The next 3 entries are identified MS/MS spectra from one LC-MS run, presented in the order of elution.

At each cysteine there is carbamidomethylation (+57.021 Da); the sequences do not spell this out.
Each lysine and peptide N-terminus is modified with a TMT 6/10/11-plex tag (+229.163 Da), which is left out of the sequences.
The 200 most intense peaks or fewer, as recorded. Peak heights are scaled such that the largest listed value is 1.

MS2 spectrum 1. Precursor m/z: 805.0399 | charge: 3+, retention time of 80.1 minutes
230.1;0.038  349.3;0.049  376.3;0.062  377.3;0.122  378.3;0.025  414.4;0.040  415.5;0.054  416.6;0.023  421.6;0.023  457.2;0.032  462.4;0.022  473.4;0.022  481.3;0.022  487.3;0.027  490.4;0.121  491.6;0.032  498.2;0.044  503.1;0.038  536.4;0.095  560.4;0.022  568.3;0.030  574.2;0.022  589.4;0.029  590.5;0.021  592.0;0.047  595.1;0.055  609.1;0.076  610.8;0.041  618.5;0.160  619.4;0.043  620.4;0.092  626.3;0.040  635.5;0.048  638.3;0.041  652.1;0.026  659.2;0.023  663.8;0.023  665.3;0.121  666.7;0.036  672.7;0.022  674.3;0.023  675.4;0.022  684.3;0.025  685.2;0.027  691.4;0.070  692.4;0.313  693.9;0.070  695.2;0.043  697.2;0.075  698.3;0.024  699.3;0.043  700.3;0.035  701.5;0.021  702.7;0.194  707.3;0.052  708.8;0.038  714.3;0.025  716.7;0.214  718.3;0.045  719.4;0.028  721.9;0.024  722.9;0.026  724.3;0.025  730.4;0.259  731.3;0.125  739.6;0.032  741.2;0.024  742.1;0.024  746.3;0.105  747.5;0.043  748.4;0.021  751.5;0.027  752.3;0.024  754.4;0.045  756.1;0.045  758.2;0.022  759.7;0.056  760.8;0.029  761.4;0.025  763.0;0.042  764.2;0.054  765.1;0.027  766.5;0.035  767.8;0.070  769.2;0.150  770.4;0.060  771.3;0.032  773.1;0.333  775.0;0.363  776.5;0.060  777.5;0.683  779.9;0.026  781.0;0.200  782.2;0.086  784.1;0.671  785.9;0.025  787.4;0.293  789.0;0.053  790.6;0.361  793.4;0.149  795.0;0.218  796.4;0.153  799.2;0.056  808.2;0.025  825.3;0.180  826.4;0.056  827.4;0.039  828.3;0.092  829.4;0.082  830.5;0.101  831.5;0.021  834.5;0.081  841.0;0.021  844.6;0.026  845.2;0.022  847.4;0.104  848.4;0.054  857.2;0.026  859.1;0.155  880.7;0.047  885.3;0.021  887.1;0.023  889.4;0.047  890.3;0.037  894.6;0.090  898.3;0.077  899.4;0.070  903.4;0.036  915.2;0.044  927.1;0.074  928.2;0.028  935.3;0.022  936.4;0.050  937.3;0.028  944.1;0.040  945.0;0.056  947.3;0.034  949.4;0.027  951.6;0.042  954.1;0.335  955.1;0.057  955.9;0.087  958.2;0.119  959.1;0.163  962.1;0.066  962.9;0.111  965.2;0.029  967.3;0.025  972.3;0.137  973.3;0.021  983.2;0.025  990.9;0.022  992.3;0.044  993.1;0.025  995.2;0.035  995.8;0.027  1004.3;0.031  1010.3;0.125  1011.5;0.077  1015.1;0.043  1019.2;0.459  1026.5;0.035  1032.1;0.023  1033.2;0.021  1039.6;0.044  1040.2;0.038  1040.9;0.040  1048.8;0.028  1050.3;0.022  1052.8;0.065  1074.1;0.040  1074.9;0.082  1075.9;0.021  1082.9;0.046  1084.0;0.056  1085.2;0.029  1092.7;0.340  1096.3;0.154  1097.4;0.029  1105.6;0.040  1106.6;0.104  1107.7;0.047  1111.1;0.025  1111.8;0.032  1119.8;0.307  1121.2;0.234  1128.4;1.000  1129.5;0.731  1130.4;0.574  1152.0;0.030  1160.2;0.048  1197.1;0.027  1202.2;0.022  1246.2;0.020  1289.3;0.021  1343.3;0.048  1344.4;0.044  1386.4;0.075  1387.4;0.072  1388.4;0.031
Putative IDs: {"FIQQTYPSGGEEQAQYCR + a sodium ion in place of a proton (+21.982 Da) (site open)": 0.90}
Source protein: Programmed cell death 6-interacting protein (PDCD6IP, Q8WUM4)
Peak labels: b1 = 377.3; b1+i = 378.3; b2 = 490.4; y3 = 498.2; b3 = 618.5; b3+i = 619.4; y5 = 697.2; y5+i = 698.3; y12^2 = 702.7; b11^2 = 730.4; b4 = 746.3; b4+i = 747.5; y13-H2O^2 = 775.0; y13^2 = 784.1; b12^2 = 795.0; y6 = 825.3; y6+i = 826.4; b5-NH3 = 830.5; b5-NH3+i = 831.5; y14^2 = 834.5; b5 = 847.4; b5+i = 848.4; b13^2 = 859.1; b14^2 = 894.6; y7 = 954.1; y7+i = 955.1; y17^2 = 1019.2; b17^2 = 1119.8

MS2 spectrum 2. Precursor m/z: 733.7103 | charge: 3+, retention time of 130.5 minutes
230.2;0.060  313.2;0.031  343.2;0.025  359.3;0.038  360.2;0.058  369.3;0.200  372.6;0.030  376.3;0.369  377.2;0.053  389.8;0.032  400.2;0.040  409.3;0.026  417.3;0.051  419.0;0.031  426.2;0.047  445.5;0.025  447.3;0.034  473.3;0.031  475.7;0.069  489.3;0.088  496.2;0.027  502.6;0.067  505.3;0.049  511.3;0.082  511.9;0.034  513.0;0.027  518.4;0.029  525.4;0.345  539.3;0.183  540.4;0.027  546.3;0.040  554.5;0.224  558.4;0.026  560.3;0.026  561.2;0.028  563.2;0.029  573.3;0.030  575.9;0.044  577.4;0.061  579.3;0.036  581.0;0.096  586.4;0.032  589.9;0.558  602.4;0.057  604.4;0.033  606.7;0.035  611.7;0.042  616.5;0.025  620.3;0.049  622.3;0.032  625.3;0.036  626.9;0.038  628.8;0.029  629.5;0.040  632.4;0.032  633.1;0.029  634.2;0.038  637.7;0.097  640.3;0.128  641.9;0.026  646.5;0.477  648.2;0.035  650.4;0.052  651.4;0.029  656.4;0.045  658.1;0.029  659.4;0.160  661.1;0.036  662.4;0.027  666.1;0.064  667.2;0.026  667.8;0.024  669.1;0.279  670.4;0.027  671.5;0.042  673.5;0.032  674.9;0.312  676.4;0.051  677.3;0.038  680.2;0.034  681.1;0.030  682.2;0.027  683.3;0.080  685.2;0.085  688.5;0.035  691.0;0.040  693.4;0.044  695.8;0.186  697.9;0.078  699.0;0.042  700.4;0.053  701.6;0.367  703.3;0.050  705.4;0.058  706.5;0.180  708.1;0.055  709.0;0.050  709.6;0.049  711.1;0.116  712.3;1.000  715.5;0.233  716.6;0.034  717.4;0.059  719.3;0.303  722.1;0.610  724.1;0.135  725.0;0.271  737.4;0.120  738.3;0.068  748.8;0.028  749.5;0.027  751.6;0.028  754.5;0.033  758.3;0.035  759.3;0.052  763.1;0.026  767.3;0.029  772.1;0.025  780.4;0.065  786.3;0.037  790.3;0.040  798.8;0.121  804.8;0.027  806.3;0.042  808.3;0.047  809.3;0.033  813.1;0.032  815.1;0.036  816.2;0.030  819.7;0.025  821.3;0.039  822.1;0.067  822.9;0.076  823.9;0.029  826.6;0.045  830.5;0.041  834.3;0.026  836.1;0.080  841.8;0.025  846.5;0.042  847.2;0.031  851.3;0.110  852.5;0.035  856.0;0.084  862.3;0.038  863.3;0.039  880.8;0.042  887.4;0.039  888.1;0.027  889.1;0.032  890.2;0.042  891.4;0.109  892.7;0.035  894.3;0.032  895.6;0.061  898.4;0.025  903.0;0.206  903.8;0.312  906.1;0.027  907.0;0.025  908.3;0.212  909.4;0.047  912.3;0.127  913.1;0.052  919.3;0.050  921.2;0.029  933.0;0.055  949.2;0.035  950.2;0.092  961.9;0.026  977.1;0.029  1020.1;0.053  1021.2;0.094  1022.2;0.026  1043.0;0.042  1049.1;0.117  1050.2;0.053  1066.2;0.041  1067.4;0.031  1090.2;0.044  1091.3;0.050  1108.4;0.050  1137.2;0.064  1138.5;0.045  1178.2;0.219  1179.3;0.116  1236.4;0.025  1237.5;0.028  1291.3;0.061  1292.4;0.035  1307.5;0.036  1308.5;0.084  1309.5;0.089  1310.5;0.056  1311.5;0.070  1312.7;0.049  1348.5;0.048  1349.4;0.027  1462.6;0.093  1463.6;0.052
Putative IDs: {"MTN(deam)GAMNVEIGNPTYK": 0.95}
Mods: deamidation on N3; Calculated monoisotopic mass: 2198.1117 Da; Error: -1.2 ppm; Backbone bonds with an ion: 12 of 15; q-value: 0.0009; Source protein: Prolow-density lipoprotein receptor-related protein 1 (LRP1, Q07954)
Peak labels: y4^2 = 369.3; y1 = 376.3; y1+i = 377.2; y7^2 = 511.3; b8^2 = 525.4; y2 = 539.3; y2+i = 540.4; b9^2 = 589.9; b4 = 634.2; y3 = 640.3; b10^2 = 646.5; b11^2 = 674.9; b5 = 705.4; y4 = 737.4; y4+i = 738.3; b6 = 836.1; y5 = 851.3; y5+i = 852.5; y6-NH3 = 891.4; y6 = 908.3; y6+i = 909.4; b15^2 = 912.3; b7 = 950.2; b9 = 1178.2; b9+i = 1179.3; b12 = 1462.6; b12+i = 1463.6

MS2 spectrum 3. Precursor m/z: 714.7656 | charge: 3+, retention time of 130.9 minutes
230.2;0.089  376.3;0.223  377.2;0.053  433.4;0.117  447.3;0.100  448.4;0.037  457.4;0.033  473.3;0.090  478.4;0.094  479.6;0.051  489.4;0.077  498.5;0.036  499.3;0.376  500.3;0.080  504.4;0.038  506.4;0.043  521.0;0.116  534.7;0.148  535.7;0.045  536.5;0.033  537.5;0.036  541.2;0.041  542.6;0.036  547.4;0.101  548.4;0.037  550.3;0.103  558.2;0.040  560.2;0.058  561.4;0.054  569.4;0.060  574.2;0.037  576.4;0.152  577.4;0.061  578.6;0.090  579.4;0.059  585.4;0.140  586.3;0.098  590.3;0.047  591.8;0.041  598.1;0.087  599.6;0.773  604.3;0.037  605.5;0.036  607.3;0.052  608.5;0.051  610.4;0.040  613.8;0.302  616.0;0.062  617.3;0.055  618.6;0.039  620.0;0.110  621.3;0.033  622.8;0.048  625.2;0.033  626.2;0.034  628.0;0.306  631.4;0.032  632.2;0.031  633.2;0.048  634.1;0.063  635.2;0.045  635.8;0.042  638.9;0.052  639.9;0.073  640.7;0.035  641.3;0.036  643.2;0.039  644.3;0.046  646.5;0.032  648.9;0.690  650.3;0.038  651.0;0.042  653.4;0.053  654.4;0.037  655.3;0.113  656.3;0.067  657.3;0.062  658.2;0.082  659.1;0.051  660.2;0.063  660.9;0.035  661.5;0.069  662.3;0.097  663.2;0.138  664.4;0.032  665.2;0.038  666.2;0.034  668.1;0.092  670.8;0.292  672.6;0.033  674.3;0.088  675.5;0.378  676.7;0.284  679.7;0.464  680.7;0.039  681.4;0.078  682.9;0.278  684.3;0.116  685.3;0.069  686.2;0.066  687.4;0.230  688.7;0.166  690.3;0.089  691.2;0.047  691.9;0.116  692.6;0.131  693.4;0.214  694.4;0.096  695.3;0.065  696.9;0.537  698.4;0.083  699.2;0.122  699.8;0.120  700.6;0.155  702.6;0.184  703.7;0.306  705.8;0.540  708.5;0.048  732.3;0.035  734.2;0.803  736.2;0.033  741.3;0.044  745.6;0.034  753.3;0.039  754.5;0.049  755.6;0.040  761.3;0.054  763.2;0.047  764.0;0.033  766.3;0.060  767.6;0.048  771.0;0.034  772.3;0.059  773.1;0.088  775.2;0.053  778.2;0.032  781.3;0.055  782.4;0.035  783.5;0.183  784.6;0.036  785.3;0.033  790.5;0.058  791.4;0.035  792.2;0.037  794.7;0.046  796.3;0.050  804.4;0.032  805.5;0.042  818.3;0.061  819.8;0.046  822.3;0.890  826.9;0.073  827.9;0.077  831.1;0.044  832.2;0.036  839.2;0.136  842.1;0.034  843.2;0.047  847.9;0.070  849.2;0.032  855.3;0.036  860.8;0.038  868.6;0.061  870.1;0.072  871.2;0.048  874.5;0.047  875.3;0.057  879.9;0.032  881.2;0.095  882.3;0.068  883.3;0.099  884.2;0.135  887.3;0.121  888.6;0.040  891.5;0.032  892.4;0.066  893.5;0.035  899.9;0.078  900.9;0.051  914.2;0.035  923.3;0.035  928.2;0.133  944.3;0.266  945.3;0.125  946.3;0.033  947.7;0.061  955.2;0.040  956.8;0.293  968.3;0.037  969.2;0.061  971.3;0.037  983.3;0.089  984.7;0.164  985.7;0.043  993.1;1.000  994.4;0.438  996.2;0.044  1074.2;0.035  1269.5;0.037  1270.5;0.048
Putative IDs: {"GPDVKLEGPDVSLK selected as M+1": 0.99}
Mods: only the fixed ones; Calculated monoisotopic mass: 2140.2712 Da; Backbone bonds with an ion: 11 of 13; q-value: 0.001; Source protein: Neuroblast differentiation-associated protein AHNAK (AHNAK, Q09666)
Peak labels: y1 = 376.3; y1+i = 377.2; b5^2 = 478.4; y2 = 489.4; b3 = 499.3; b3+i = 500.3; y3 = 576.4; y3+i = 577.4; b4 = 598.1; b7^2 = 599.6; b8^2 = 628.0; y4 = 675.5; b9^2 = 676.7; b10^2 = 734.2; b11^2 = 783.5; y5 = 790.5; y5+i = 791.4; y11^2 = 822.3; y13^2 = 928.2

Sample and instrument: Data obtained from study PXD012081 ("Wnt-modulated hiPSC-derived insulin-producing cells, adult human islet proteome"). Species sampled: Homo sapiens. Enzyme used for proteolysis: trypsin. MS2 spectra: CID, acquired on Orbitrap Fusion. Fragments were measured at unit resolution, so match them within 0.5 m/z.